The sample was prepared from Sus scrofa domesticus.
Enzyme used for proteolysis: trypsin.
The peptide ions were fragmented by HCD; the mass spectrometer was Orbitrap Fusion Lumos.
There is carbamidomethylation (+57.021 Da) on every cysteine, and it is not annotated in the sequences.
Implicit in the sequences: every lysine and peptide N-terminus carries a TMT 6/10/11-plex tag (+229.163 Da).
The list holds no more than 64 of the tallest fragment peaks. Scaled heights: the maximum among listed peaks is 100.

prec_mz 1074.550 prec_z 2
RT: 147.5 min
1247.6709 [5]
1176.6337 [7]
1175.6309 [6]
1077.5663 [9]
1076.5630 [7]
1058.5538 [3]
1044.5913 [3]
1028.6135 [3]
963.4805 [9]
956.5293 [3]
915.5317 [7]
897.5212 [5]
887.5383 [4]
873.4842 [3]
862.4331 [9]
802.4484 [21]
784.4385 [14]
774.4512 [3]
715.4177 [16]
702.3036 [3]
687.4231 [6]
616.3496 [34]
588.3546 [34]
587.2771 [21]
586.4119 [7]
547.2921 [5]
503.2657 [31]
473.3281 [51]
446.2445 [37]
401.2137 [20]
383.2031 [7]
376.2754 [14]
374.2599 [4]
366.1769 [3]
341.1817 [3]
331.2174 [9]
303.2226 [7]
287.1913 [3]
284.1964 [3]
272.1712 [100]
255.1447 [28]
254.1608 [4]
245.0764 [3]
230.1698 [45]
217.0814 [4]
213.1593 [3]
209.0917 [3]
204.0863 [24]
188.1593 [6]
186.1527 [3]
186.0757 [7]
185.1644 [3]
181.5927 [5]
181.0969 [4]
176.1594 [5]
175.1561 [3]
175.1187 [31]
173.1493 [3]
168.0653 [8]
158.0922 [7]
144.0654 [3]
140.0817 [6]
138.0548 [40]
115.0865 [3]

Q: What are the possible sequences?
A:
  TDGLVSLLTTSEDADEPR, 0.99

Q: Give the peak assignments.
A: 175.1187: y1, 272.1712: y2, 401.2137: y3, 587.2771: y5, 702.3036: y6, 331.2174: b1, 446.2445: b2, 503.2657: b3, 616.3496: b4, 715.4177: b5, 802.4484: b6, 915.5317: b7, 1028.6135: b8, 158.0922: y1-NH3, 254.1608: y2-H2O, 255.1447: y2-NH3, 383.2031: y3-H2O, 784.4385: b6-H2O, 897.5212: b7-H2O, 303.2226: a1, 588.3546: a4, 687.4231: a5, 774.4512: a6, 887.5383: a7, 185.1644: LV-CO internal, 213.1593: LV internal, 217.0814: SE internal, 245.0764: ED internal, 230.1698: tag ion

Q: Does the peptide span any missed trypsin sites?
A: Zero missed sites.

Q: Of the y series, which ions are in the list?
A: y1, y2, y3, y5 and y6.